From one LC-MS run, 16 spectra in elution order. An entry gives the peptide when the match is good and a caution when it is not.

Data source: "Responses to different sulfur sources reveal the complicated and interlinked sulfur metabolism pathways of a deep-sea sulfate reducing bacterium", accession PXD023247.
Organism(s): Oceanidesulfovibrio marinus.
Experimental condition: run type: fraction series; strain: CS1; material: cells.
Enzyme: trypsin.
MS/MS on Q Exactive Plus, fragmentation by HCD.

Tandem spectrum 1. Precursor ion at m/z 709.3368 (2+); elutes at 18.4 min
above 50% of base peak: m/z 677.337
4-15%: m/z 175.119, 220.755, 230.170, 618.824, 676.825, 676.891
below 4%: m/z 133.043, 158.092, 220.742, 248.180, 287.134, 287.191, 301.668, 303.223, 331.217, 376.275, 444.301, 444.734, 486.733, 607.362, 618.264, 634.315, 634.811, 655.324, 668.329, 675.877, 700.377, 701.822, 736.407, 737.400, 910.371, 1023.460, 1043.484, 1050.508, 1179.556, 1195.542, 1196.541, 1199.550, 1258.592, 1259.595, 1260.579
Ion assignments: 175.12 y1+, 331.22 b1+, 444.30 b2+, 607.36 b3+, 736.41 b4+, 158.09 y1-NH3+, 287.13 y2-NH3+, 618.26 y5-CH4SO+, 910.37 y7-CH4SO+, 1023.46 y8-CH4SO+, 1050.51 b7-CH4SO+, 1179.56 b8-CH4SO+, 303.22 a1+, 677.34 p-CH4SO++, 133.04 C(cam) immonium, 230.17 whole tag
Potential peptides:
- (+229.16)-TLYEM(+15.99)C(+57.02)AER (confidence 90%)

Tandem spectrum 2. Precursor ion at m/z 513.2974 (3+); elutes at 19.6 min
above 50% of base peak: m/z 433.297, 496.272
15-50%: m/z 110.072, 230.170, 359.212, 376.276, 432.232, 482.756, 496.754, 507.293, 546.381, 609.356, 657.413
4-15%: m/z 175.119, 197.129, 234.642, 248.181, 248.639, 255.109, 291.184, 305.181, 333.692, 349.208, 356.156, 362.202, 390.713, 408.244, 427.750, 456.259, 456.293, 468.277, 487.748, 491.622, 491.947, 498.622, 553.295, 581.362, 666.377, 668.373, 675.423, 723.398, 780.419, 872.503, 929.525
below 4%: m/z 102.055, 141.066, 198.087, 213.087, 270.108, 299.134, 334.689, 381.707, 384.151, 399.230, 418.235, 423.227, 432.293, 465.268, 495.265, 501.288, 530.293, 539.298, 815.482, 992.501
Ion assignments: 376.28 y1+, 433.30 y2+, 546.38 y3+, 675.42 y4+, 815.48 y6+, 408.24 y6++, 872.50 y7+, 929.53 y8+, 465.27 y8++, 359.21 b1+, 496.27 b2+, 248.64 b2++, 609.36 b3+, 305.18 b3++, 666.38 b4+, 333.69 b4++, 723.40 b5+, 362.20 b5++, 780.42 b6+, 390.71 b6++, 432.23 b7++, 992.50 b8+, 496.75 b8++, 553.30 b9++, 657.41 y4-H2O+, 427.75 y7-H2O++, 456.26 y8-H2O++, 381.71 b6-H2O++, 423.23 b7-H2O++, 487.75 b8-H2O++, 468.28 a2+, 581.36 a3+, 507.29 p-H2O+++, 141.07 internal GT(-18.01), 198.09 internal GGT(-18.01), 213.09 internal T(-18.01)E, 255.11 internal GGGT(-18.01), 270.11 internal GT(-18.01)E, 102.06 E immonium, 110.07 H immonium, 230.17 whole tag
Potential peptides:
- (+229.16)-EHIGGGT(-18.01)ELGK(+229.16) (confidence 85%)
- something unlisted (confidence 15%)

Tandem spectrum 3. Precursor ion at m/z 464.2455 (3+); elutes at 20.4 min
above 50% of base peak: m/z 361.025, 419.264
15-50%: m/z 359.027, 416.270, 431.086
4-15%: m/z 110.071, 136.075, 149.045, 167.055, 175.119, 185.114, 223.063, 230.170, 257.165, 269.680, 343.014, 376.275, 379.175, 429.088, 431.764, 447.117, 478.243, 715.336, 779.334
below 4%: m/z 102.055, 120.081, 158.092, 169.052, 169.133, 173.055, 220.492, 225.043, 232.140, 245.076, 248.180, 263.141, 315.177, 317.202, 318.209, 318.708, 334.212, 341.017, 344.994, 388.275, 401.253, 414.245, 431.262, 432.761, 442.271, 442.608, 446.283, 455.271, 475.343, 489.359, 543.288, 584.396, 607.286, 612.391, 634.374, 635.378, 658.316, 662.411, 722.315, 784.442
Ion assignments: 175.12 y1+, 232.14 y2+, 379.18 y3+, 478.24 y4+, 607.29 y5+, 722.32 y6+, 779.33 y7+, 317.20 b1+, 416.27 b2+, 612.39 b4+, 784.44 b6+, 158.09 y1-NH3+, 315.18 y3-CH4SO+, 414.25 y4-CH4SO+, 543.29 y5-CH4SO+, 658.32 y6-CH4SO+, 715.34 y7-CH4SO+, 388.28 a2+, 584.40 a4+, 102.06 E immonium, 230.17 whole tag
Potential peptides:
- (+229.16)-SVPVGDEVM(+15.99)GR (confidence 99%)

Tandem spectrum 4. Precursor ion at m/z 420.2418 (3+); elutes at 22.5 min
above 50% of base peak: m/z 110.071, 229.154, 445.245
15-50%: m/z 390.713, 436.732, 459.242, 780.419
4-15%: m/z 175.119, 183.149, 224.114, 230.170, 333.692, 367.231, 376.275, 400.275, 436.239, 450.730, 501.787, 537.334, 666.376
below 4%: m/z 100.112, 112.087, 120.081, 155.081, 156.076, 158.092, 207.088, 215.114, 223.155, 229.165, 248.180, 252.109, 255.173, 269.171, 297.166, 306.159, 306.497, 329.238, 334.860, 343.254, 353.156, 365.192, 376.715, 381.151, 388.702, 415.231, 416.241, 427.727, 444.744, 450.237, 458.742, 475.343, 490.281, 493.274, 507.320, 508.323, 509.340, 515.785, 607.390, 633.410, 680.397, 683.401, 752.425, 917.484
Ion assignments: 229.15 y2+, 329.24 b1+, 400.28 b2+, 537.33 b3+, 269.17 b3++, 666.38 b4+, 333.69 b4++, 780.42 b5+, 390.71 b5++, 917.48 b6+, 459.24 b6++, 515.79 b7++, 450.24 b6-H2O++, 450.73 b6-NH3++, 509.34 a3+, 752.43 a5+, 224.11 internal NH-CO, 252.11 internal NH, 365.19 internal NHI, 381.15 internal HEN, 110.07 H immonium, 230.17 whole tag
Potential peptides:
- (+229.16)-VAHENHIPL (confidence 98%)

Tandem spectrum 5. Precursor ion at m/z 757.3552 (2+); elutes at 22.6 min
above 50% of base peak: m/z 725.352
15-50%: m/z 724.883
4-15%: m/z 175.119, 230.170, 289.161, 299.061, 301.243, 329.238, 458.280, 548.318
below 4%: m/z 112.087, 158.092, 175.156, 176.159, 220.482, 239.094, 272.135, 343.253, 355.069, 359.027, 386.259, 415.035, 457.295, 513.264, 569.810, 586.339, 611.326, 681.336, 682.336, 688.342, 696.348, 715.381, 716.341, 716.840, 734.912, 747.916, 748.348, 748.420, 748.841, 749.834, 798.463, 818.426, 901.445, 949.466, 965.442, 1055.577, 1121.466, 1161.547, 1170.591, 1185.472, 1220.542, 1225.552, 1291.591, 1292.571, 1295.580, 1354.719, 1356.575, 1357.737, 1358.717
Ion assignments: 175.12 y1+, 289.16 y2+, 1185.47 y10+, 329.24 b1+, 386.26 b2+, 457.30 b3+, 586.34 b4+, 818.43 b6+, 949.47 b7+, 1225.55 b9+, 158.09 y1-NH3+, 272.14 y2-NH3+, 1121.47 y10-CH4SO+, 1161.55 b9-CH4SO+, 301.24 a1+, 725.35 p-CH4SO++, 748.35 p-H2O++, 748.84 p-NH3++, 112.09 R-NH3 immonium, 230.17 whole tag
Potential peptides:
- (+229.16)-VGAEMTMM(+15.99)ENR (confidence 85%)
- (+229.16)-VGAEMTM(+15.99)MENR (confidence 10%)

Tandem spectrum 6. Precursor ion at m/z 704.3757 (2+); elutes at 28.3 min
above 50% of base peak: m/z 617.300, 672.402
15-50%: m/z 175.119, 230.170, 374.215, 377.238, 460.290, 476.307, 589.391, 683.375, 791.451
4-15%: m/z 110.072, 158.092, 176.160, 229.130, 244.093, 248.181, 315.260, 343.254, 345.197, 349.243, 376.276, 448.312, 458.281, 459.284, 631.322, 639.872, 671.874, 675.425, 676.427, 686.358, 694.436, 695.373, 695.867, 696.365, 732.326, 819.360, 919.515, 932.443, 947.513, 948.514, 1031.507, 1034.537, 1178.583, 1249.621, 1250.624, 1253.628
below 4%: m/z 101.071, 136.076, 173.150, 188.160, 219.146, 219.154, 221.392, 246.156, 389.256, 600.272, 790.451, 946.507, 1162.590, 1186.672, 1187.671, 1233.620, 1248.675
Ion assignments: 175.12 y1+, 246.16 y2+, 374.22 y3+, 617.30 y5+, 732.33 y6+, 819.36 y7+, 932.44 y8+, 1031.51 y9+, 377.24 b1+, 476.31 b2+, 589.39 b3+, 676.43 b4+, 791.45 b5+, 919.52 b6+, 1034.54 b7+, 1162.59 b8+, 1233.62 b9+, 158.09 y1-NH3+, 229.13 y2-NH3+, 600.27 y5-NH3+, 349.24 a1+, 448.31 a2+, 695.37 p-H2O++, 695.87 p-NH3++, 244.09 internal N(+0.98)Q, 101.07 Q immonium, 230.17 whole tag, 696.37 p-NH3++ iso1
Potential peptides:
- (+229.16)-FVISN(+0.98)QDQAR (confidence 99%)

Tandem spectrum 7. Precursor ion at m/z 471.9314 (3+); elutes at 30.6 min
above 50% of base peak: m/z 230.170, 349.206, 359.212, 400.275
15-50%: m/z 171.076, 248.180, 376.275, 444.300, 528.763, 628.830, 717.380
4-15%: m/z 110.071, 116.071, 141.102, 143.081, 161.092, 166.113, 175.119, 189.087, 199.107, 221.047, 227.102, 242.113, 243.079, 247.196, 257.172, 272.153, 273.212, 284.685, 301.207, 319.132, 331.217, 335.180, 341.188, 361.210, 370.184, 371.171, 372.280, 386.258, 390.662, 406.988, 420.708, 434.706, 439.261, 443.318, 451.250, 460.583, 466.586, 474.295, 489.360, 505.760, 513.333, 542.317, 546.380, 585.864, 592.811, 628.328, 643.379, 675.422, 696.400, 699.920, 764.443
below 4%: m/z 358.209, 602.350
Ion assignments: 376.28 y1+, 489.36 y2+, 546.38 y3+, 349.21 y4++, 361.21 b1+, 474.30 b2+, 602.35 b3+, 717.38 b4+, 230.17 whole tag
Potential peptides:
- (+229.16)-MIQDEGLK(+229.16) and a sodium ion in place of a proton (+21.982 Da), position not fixed by the fragments (confidence 90%)

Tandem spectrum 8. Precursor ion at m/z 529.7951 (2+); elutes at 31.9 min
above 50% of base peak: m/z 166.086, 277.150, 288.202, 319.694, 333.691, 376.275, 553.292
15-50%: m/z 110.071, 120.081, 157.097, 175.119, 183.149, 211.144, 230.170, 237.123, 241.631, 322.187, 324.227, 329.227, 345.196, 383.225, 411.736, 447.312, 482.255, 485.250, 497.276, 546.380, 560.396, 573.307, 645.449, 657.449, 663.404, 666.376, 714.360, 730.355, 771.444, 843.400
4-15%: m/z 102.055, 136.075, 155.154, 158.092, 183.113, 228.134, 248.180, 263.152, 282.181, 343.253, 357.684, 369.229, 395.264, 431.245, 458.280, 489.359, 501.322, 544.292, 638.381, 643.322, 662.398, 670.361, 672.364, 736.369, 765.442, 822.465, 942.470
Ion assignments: 166.09 y1+, 237.12 y2+, 345.20 b1+, 482.26 b2+, 553.29 b3+, 666.38 b4+, 333.69 b4++, 765.44 b5+, 383.23 b5++, 822.47 b6+, 411.74 b6++, 638.38 a4+, 228.13 internal VGA, 322.19 internal HAI, 110.07 H immonium, 120.08 F immonium, 230.17 whole tag
Potential peptides:
- (+229.16)-DHAIVGAF (confidence 99%)

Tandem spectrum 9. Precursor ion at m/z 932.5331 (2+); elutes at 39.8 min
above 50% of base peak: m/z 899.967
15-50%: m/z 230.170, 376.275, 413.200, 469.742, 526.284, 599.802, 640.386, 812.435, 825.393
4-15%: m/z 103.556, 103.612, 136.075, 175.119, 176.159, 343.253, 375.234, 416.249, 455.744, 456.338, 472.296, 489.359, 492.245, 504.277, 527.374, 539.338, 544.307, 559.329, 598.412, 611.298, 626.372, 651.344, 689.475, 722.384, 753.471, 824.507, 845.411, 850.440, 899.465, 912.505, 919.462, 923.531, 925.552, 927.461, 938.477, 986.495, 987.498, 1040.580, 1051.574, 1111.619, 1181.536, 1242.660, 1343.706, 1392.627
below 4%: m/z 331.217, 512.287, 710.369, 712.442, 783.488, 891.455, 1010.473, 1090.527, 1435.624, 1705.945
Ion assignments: 376.28 y1+, 489.36 y2+, 689.48 y4+, 343.25 b1+, 472.30 b2+, 845.41 b6+, 230.17 whole tag
Potential peptides:
- (+229.16)-LENGSDETVSLIK(+229.16) isolated at M+1 (confidence 70%)
- something unlisted (confidence 30%)

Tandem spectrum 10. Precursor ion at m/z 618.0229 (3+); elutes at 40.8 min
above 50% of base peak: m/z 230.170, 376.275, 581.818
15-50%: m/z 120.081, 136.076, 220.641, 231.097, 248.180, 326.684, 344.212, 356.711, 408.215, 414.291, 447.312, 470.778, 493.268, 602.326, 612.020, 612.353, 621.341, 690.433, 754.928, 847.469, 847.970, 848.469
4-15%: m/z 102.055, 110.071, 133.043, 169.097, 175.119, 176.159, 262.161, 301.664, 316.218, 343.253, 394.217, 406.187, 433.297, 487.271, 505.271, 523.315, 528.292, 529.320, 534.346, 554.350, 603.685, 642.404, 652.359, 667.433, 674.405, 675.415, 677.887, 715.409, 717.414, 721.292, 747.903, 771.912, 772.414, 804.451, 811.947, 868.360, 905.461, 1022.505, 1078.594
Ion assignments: 376.28 y1+, 534.35 y3+, 690.43 y5+, 754.93 y13++, 344.21 b1+, 554.35 b3+, 667.43 b4+, 316.22 a1+, 612.02 p-H2O+++, 612.35 p-NH3+++, 230.17 whole tag
Potential peptides:
- (+229.16)-NPLLVASTDGVGTK(+229.16) with a sodium ion in place of a proton (+21.982 Da); the site is not settled (confidence 40%)
- something unlisted (confidence 60%)

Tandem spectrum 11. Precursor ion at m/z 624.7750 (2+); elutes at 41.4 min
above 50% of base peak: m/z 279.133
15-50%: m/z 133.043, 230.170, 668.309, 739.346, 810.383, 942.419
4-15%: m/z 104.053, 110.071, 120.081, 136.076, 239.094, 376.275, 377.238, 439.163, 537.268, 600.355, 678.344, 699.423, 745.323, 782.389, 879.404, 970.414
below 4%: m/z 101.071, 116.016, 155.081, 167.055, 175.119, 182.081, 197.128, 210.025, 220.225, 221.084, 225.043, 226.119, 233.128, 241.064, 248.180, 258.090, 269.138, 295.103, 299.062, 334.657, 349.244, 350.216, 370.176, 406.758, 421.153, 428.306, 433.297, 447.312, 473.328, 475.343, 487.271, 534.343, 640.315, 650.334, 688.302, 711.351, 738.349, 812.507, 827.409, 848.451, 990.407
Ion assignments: 182.08 y1+, 279.13 y2+, 439.16 y3+, 377.24 b1+, 537.27 b2+, 668.31 b3+, 739.35 b4+, 810.38 b5+, 970.41 b6+, 421.15 y3-H2O+, 349.24 a1+, 640.32 a3+, 711.35 a4+, 782.39 a5+, 942.42 a6+, 258.09 internal C(+57.02)P, 104.05 M immonium, 120.08 F immonium, 133.04 C(cam) immonium, 136.08 Y immonium, 230.17 whole tag
Potential peptides:
- (+229.16)-FC(+57.02)MAAC(+57.02)PY (confidence 99%)

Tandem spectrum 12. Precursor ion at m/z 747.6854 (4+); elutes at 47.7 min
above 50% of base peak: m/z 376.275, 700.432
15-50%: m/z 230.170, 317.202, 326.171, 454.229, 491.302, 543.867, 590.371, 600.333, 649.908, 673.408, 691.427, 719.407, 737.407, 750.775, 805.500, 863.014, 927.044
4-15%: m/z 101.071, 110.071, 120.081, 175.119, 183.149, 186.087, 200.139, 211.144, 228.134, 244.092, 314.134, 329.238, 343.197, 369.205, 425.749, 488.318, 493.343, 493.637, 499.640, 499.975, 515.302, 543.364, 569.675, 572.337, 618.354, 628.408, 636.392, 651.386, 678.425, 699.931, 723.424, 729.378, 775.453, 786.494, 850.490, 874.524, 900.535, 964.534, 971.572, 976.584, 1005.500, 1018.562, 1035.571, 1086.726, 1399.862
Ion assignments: 376.28 y1+, 491.30 y2+, 590.37 y3+, 737.41 y4+, 369.21 y4++, 850.49 y5+, 425.75 y5++, 964.53 y6+, 1035.57 y7+, 493.34 b5++, 1086.73 b6+, 543.87 b6++, 649.91 b8++, 1399.86 b9+, 700.43 b9++, 805.50 b11++, 863.01 b12++, 927.04 b13++, 976.58 b14++, 673.41 y4-CH4SO+, 786.49 y5-CH4SO+, 900.54 y6-CH4SO+, 971.57 y7-CH4SO+, 691.43 b9-H2O++, 183.15 internal PL-CO, 186.09 internal AN, 200.14 internal QV-CO, 211.14 internal PL, 228.13 internal QV, 244.09 internal DQ, 314.13 internal TPD, 326.17 internal PLD, 454.23 internal PLDQ, 101.07 Q immonium, 230.17 whole tag
Potential peptides:
- (+229.16)-K(+229.16)VVTVTPDTPLDQVANLM(+15.99)VDK(+229.16) isolated at M+1 (confidence 99%)

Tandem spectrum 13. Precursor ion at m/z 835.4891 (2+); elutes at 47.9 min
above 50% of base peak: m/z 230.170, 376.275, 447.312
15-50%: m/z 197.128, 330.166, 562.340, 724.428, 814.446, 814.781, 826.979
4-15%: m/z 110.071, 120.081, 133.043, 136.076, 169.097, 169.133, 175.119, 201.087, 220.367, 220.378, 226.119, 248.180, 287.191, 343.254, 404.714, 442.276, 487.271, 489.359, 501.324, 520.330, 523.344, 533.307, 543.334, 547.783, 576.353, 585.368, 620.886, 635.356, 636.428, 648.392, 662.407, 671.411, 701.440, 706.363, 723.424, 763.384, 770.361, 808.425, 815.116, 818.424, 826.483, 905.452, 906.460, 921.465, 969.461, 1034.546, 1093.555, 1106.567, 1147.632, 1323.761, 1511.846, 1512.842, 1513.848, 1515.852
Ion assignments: 376.28 y1+, 523.34 y2+, 636.43 y3+, 287.19 b1+, 921.47 b8+, 1034.55 b9+, 1147.63 b10+, 826.48 p-H2O++, 826.98 p-NH3++, 120.08 F immonium, 230.17 whole tag
Potential peptides:
- (+229.16)-GFGGTNASLLFK(+229.16) (confidence 99%)

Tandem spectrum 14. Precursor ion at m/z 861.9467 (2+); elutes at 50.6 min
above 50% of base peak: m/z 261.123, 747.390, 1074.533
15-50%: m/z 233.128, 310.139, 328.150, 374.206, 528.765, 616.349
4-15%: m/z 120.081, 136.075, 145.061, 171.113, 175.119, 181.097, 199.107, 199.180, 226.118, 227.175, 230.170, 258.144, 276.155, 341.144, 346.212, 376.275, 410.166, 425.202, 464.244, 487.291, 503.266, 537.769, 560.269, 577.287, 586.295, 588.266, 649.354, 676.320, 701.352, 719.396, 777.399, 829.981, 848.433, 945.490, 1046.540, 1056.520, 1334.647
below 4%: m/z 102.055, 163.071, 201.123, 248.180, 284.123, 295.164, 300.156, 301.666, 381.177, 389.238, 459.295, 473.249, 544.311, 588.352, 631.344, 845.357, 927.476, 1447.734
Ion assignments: 163.07 y2+, 276.16 y3+, 389.24 y4+, 649.35 y6+, 503.27 b3+, 616.35 b4+, 747.39 b5+, 945.49 b7+, 1074.53 b8+, 1334.65 b10+, 1447.73 b11+, 145.06 y2-H2O+, 258.14 y3-H2O+, 631.34 y6-H2O+, 927.48 b7-H2O+, 1056.52 b8-H2O+, 588.35 a4+, 719.40 a5+, 1046.54 a8+, 171.11 internal LG, 181.10 internal PT-H2O, 199.11 internal PT, 199.18 internal LL-CO, 227.18 internal LL, 233.13 internal PY-CO, 261.12 internal PY, 310.14 internal PTE-H2O, 328.15 internal PTE, 374.21 internal PYL, 425.20 internal PTEP, 487.29 internal PYLL, 544.31 internal PYLLG, 588.27 internal PTEPY, 701.35 internal PTEPYL, 102.06 E immonium, 136.08 Y immonium, 230.17 whole tag
Potential peptides:
- (+229.16)-GSEIMPTEPYLLGS (confidence 99%)

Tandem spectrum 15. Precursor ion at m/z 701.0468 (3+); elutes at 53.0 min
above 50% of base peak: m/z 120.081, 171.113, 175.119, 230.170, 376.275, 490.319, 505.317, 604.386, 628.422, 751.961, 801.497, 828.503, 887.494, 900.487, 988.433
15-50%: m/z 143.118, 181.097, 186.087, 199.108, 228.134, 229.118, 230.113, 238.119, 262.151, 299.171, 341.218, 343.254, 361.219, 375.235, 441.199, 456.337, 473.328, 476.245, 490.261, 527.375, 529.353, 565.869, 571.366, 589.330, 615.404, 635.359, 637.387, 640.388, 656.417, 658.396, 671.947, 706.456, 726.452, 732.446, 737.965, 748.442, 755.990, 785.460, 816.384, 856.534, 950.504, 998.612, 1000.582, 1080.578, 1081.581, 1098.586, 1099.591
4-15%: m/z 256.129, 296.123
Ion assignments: 175.12 y1+, 262.15 y2+, 375.24 y3+, 490.26 y4+, 816.38 y7+, 988.43 y9+, 343.25 b1+, 456.34 b2+, 571.37 b3+, 658.40 b4+, 828.50 b6+, 998.61 b8+, 640.39 b4-H2O+, 230.17 whole tag
Potential peptides:
- (+229.16)-LLN(+0.98)SIGLGLGDNPDDLSR isolated at M+2 (confidence 75%)
- something unlisted (confidence 25%)

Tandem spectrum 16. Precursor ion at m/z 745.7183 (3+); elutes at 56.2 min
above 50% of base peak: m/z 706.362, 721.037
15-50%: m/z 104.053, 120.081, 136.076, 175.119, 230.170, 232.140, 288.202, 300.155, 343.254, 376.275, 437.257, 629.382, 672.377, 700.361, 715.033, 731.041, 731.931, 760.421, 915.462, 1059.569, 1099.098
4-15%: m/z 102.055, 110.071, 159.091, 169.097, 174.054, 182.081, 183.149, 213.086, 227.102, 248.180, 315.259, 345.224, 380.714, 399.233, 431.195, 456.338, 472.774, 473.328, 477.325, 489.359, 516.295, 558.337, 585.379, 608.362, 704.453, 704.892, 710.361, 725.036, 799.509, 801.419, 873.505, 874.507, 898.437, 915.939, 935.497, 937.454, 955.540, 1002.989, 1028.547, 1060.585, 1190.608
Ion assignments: 175.12 y1+, 232.14 y2+, 345.22 y3+, 558.34 y6+, 672.38 y7+, 801.42 y8+, 915.46 y9+, 1028.55 y10+, 516.30 b3+, 629.38 b4+, 760.42 b5+, 873.51 b6+, 1059.57 b8+, 898.44 y9-NH3+, 937.45 y18-NH3++, 300.16 internal LAD, 431.20 internal MLAD, 102.06 E immonium, 104.05 M immonium, 230.17 whole tag, 874.51 b6+ iso1
Potential peptides:
- (+229.16)-NTALMLADM(+15.99)INENGGVLGR isolated at M+1 (confidence 90%)